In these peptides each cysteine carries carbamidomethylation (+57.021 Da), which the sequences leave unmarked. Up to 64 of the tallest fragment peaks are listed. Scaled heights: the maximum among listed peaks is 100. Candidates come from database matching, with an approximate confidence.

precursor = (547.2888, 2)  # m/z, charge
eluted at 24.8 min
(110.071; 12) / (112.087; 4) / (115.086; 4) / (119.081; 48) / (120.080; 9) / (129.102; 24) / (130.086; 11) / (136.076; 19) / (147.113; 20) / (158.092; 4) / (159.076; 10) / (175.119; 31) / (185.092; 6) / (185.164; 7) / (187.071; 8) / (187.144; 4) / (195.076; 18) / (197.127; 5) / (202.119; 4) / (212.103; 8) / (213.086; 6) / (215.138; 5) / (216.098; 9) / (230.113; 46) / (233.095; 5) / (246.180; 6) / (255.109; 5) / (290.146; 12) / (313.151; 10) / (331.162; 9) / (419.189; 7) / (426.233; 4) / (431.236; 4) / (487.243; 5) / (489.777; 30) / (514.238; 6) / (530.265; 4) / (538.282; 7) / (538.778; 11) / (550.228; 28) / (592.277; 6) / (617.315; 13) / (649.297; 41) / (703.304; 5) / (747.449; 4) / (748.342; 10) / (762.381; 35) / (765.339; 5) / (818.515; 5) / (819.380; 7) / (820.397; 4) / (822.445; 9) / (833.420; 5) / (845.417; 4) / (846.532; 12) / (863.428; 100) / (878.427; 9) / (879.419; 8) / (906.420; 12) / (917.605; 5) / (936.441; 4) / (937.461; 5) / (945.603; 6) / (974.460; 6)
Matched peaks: 175.119 = y(1); 489.777 = y(8)++; 538.778 = precursor-NH3++; 822.445 = y(7); 120.080 = F immonium; 538.282 = precursor-H2O++; 255.109 = b(2)-NH3; 112.087 = R-NH3 immonium; 158.092 = y(1)-NH3
Candidates, best first:
  DRSVLFSNR: 90%
Modified residues: none | Intensity explained: 14% | Backbone bonds with an ion: 3 of 8 | Protein: Tetratricopeptide repeat protein 1 (Ttc1, Q91Z38) | Taxon: Mus musculus | Precursor neutral mass: 1092.563 Da | Stretches of unproven order: S3-N8
Likely also present: TQTLVMEDR/2 at m/z 546.77, with 230.113 = b(2); 290.146 = y(2); 331.162 = b(3); 419.189 = y(3); 550.228 = y(4); 649.297 = y(5); 762.381 = y(6); 863.428 = y(7)

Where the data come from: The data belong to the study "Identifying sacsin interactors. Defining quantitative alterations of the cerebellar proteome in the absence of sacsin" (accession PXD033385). Species listed for the study: Homo sapiens and Mus musculus. Conditions of this sample: strain: C57BL/6; material: cerebellum; genotype: wild type; extract: whole tissue lysate (8 M urea); method: Orbitrap Exploris 480. Enzyme used for proteolysis: trypsin. Fragment ions were generated by HCD.